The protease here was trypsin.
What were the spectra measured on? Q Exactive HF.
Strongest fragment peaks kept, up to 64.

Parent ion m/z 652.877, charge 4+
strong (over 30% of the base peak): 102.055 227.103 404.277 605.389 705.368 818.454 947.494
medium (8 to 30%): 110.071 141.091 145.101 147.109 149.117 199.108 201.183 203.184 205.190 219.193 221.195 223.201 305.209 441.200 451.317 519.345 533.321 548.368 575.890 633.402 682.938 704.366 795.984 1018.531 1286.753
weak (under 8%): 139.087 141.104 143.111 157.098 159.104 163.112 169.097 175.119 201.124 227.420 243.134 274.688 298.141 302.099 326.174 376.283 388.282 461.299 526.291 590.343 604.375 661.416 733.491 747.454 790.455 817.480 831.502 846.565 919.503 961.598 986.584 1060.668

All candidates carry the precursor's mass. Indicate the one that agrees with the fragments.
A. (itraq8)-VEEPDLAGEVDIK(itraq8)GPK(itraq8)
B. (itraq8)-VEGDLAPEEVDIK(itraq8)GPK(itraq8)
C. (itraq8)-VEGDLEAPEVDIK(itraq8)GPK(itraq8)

C fits best. The matched b and y ions number 11 for A, 14 for B and 18 for C.

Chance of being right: 0.99
Annotation: 102.06 is imm. E | 169.10 is int(AP) | 199.11 is int(PE-CO) | 227.10 is int(PE) | 243.13 is int(LE) | 274.69 is y2^2 | 298.14 is int(EAP) | 302.10 is int(EGD) | 305.21 is whole tag | 376.28 is a1 | 404.28 is b1 | 451.32 is y1 | 519.35 is y4^2 | 533.32 is b2 | 548.37 is y2 | 575.89 is y5^2 | 590.34 is b3 | 605.39 is y3 | 633.40 is y6^2 | 661.42 is int(DIK(itraq8)) | 682.94 is y7^2 | 705.37 is b4 | 747.45 is y8^2 | 790.46 is a5 | 795.98 is y9^2 | 818.45 is b5 | 831.50 is y10^2 | 919.50 is a6 | 947.49 is b6 | 986.58 is int(PEVDIK(itraq8)) | 1018.53 is b7